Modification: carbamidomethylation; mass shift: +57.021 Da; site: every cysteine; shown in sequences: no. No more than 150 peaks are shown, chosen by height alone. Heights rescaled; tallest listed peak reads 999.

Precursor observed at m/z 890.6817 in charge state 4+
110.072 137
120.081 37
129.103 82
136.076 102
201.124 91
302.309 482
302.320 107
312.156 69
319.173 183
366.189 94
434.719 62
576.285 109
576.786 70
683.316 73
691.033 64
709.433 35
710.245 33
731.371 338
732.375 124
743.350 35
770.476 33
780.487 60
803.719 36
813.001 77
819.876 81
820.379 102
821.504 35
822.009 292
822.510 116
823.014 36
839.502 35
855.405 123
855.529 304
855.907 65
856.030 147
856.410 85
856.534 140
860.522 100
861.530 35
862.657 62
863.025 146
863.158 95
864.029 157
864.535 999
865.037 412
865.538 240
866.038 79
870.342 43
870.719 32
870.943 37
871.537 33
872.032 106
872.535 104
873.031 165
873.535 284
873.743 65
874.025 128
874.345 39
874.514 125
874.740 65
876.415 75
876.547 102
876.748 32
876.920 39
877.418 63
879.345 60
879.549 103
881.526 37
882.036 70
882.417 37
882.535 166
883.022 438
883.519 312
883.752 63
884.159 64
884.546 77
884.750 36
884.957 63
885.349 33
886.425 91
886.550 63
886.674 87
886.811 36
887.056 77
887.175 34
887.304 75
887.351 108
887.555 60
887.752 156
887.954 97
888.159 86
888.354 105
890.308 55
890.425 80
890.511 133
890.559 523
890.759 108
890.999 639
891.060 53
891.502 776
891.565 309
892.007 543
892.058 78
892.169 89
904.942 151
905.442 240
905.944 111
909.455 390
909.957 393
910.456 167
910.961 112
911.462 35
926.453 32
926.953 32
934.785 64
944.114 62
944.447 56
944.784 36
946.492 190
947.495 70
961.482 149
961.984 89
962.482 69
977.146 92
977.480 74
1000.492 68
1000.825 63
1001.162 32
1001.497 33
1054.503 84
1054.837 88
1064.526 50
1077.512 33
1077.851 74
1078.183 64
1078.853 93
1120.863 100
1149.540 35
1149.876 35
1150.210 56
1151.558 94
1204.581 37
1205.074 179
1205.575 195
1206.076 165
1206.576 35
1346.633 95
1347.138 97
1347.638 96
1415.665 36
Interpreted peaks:
m/z 110.072: immonium H
m/z 201.124: b2
m/z 312.156: b3-H2O
m/z 319.173: y3
m/z 366.189: y7++
m/z 434.719: y8++
m/z 576.285: y10++
m/z 576.786: y10++ 13C
m/z 683.316: b12++
m/z 731.371: y7
m/z 732.375: y7 13C
m/z 803.719: b21+++
m/z 819.876: b14++
m/z 820.379: b14++ 13C
m/z 855.405: y15++
m/z 855.907: y15++ 13C
m/z 856.410: y15++ 13C2
m/z 876.415: b15++
m/z 876.920: b15++ 13C
m/z 877.418: b15++ 13C2
m/z 882.417: b8
m/z 886.425: precursor-NH3++++
m/z 886.674: precursor-NH3++++ 13C
m/z 904.942: y16++
m/z 905.442: y16++ 13C
m/z 905.944: y16++ 13C2
m/z 1000.492: y26+++
m/z 1000.825: y26+++ 13C
m/z 1001.162: y26+++ 13C2
m/z 1001.497: y26+++ 13C3
m/z 1054.503: y9
m/z 1077.512: y28+++
m/z 1077.851: y28+++ 13C
m/z 1078.183: y28+++ 13C2
m/z 1149.540: y30+++
m/z 1149.876: y30+++ 13C
m/z 1150.210: y30+++ 13C2
m/z 1151.558: y10
m/z 1205.074: b21++
m/z 1205.575: b21++ 13C
m/z 1206.076: b21++ 13C2
m/z 1206.576: b21++ 13C3
m/z 1346.633: b23++
m/z 1347.138: b23++ 13C
m/z 1347.638: b23++ 13C2
Top hit: LSEACAHLRDPDCLLVATDRDPWHPLSDGSR 0.99
Chemical formula: C150H235N47O50S2
Calculated mass: 3558.6732 Da
Error: +6.9 ppm
Matched intensity: 23%
Bonds covered: 14 of 30
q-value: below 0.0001
Protein's organism: Bos taurus
Neutral mass: 3558.698 Da
Order not fixed by the main ion series: A4-C5, A6-L8, R9-D12, C13-L14, A17-D21, P25-D28, G29-R31

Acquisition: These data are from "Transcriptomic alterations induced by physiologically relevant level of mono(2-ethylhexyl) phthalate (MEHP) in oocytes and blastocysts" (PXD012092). The sample was taken from Bos taurus. Recorded for this sample: material: in vitro matured oocytes (pool of 200). Digestion: trypsin. The instrument used was Q Exactive.